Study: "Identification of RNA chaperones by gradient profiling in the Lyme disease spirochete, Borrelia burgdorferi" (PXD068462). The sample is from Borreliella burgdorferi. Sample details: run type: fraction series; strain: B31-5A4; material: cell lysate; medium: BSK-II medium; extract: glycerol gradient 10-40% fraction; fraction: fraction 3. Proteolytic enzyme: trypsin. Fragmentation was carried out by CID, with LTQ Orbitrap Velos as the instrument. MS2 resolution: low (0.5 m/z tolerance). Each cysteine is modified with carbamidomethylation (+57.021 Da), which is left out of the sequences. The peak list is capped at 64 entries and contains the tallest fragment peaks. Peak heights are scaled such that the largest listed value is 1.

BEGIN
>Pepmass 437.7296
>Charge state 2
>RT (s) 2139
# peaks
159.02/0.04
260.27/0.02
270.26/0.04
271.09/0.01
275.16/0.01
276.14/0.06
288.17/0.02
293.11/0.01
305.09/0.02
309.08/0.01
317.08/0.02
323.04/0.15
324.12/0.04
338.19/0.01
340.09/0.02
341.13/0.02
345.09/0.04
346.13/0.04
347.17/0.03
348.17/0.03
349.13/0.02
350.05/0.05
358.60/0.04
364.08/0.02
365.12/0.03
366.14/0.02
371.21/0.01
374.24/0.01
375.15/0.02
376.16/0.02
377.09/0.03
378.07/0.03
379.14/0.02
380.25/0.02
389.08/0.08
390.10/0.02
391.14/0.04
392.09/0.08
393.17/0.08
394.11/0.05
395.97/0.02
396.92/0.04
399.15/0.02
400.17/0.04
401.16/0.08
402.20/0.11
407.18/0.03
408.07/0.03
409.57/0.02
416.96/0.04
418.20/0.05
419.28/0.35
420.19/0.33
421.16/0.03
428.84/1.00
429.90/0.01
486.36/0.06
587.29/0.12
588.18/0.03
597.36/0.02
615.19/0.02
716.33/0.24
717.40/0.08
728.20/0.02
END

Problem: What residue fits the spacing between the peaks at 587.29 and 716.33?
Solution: The spacing comes out at 129.04. That corresponds to glutamate (E), residue mass 129.04.

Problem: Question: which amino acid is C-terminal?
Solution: That is lysine (K).

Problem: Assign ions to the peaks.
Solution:
b2 159.02
b3 288.17
b4 389.08
b4 M+1 390.10
y7-H2O^2 393.17
y7^2 402.20
precursor-H2O^2 428.84
y5 587.29
y5 M+1 588.18
y6 716.33
y6 M+1 717.40

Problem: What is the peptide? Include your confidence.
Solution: ASETPELK
Posterior probability: 99%

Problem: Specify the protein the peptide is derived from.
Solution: Glyceraldehyde-3-phosphate dehydrogenase (gap, P46795), residues 266 to 273.